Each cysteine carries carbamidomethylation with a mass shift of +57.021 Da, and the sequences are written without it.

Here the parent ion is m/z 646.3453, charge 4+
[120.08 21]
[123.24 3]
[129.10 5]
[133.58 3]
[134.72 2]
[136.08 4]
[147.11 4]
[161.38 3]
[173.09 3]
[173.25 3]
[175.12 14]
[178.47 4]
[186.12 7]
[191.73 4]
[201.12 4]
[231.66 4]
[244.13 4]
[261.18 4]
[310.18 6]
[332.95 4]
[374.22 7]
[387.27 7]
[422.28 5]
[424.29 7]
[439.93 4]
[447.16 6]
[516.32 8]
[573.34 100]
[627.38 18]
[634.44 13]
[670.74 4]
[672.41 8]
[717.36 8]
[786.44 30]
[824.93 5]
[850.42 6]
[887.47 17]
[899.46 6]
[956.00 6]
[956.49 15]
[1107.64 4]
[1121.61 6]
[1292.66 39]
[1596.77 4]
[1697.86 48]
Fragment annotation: b2++ at 129.10; y1 at 175.12; internal-LS at 201.12; y3 at 387.27; y4 at 516.32; y5 at 573.34; y6 at 672.41; y7 at 786.44; b19++ at 956.00; b17 at 1697.86
ID: KKPEPNVLSLM[+15.9949]AGDSGGVNVGELVR
Assignment confidence: good
Also possible: n/a
Molecular formula: C110H188N32O37S
Theoretical neutral mass: 2581.3534 Da
Explained intensity: 47%
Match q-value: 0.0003
Neutral mass: 2581.352 Da

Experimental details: The study covers Spodoptera frugiperda and Trichoplusia ni. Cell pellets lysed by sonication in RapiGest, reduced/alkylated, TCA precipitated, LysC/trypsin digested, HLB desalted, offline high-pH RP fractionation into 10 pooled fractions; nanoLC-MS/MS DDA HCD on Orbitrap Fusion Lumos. Recorded for this sample: strain: High Five; material: cells; extract: tryptic peptides, high pH reversed-phase prefractionated; method: MaxQuant Andromeda peak list, HCD FTMS. Proteins were cut into peptides with trypsin. Peaks come from MaxQuant's processed lists, in which most multiply charged fragments are given as 1+.